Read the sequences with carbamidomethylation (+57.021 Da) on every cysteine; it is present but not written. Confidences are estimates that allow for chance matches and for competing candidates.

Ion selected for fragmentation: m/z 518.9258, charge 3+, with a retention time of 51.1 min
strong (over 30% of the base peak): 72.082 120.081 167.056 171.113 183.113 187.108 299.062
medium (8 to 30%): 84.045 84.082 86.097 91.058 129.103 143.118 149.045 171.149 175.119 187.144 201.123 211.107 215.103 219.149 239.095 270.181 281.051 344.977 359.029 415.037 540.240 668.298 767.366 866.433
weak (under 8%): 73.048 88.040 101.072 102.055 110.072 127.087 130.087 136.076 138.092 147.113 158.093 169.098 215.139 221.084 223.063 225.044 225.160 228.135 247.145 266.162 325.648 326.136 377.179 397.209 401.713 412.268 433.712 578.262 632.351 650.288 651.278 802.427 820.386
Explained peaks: 147.113 (y1+), 412.268 (y3+), 632.351 (y5+), 433.712 (y7++), 129.103 (y1-H2O+), 130.087 (y1-NH3+), 401.713 (y7-CH4SO++), 211.107 (b2-H2O+), 326.136 (b3-H2O+), 102.055 (a1+), 201.123 (a2+), 72.082 (Imm-V), 84.045 (Imm-E-H2O), 84.082 (Imm-K-NH3), 88.040 (Imm-D), 110.072 (Imm-H), 120.081 (Imm-F), 136.076 (Imm-Y)
Candidates:
#1 EVDVFVSM[Oxidation]GYHKK (0.90)
Formula: C70H107N17O21S
Share of listed intensity explained: 30%
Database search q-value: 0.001
Taxon: Homo sapiens
Order taken from the database: E1-V6, S7-M8, G9-Y10, H11-K12
Apparently also in the isolation window: VAVVQYSDR [z=2] - 171.113 (b2+), 175.119 (y1+), 270.181 (b3+), 377.179 (y3+), 540.240 (y4+), 668.298 (y5+), 767.366 (y6+), 866.433 (y7+)

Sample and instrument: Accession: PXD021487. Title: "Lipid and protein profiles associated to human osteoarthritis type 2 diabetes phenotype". Taxon: Homo sapiens. Conditions of this sample: material: cartilage; clinical group: osteoarthritis. Enzyme: trypsin. MS2 spectra: HCD, acquired on Q Exactive.